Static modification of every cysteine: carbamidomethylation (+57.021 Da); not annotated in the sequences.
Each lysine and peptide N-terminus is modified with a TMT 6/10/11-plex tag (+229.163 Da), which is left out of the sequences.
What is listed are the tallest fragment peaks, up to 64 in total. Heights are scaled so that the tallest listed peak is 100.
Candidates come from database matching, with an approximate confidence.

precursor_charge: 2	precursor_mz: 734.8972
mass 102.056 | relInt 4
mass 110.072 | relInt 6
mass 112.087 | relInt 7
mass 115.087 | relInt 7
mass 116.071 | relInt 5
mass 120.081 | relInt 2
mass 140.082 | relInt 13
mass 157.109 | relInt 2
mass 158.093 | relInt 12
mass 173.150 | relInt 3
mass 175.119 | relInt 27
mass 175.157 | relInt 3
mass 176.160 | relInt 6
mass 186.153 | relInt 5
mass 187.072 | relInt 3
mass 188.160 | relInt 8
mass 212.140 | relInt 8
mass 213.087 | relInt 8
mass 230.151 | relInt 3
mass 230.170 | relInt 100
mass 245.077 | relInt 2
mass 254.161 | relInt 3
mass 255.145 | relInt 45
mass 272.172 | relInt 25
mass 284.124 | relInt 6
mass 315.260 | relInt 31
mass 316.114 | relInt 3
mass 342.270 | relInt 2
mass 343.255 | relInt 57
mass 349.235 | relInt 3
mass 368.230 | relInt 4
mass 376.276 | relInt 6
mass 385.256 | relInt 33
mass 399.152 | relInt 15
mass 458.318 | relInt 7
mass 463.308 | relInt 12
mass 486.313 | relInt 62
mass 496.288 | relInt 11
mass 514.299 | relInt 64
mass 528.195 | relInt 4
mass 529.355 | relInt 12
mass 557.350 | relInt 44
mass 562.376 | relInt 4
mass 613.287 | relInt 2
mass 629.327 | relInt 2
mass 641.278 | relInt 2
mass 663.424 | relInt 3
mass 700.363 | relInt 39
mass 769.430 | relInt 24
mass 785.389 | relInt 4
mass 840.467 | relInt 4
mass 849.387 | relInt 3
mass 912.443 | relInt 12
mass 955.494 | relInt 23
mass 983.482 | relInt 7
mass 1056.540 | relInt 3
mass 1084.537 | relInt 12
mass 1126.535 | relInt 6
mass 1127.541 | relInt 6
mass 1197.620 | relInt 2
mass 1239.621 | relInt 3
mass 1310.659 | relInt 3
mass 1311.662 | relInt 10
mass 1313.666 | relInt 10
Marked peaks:
cleaved tag 230.170
y(4) 514.299
b(2) 486.313
b(1) 343.255
y(2)-17 255.145
b(3) 557.350
y(6) 700.363
y(3) 385.256
a(1) 315.260
y(1) 175.119
y(2) 272.172
b(5) 769.430
b(7) 955.494
int. PDAD 399.152
y(8) 912.443
a(3) 529.355
y(1)-17 158.093
b(8) 1084.537
y(4)-18 496.288
int. PD 213.087
a(2) 458.318
y(9) 983.482
immonium R-17 112.087
int. APD 284.124
y(10) isotope 1127.541
y(10) 1126.535
int. PDADE 528.195
y(3)-17 368.230
immonium E 102.056
b(6) 840.467
int. ADE 316.114
int. DA 187.072
y(2)-18 254.161
a(8) 1056.540
y(1)-18 157.109
int. PDADEL 641.278
int. DE 245.077
y(5) 629.327
b(9) 1197.620
Likeliest peptide: LE[Methyl]APDADELPR, probability 0.90
Molecular formula: C61[13C]4H106N15[15N]O22
Precursor mass error: +1.8 ppm
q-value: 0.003
Source protein: Aconitate hydratase, mitochondrial (Aco2, Q99KI0)
Protein positions: 524-534
Taxon: Mus musculus
Stretches of unproven order: P4-D5

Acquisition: The sample material stems from Mus musculus. Recorded for this sample: strain: C57BL/6 background; material: tibialis anterior muscle; health: mixed: healthy and Duchenne muscular dystrophy models; multiplexed genotypes: wild type, mdx, mdx52 (3 mice each); fraction: IEF fraction 17. enzyme=trypsin. The mass spectrometer used was Q Exactive, with HCD as the fragmentation method.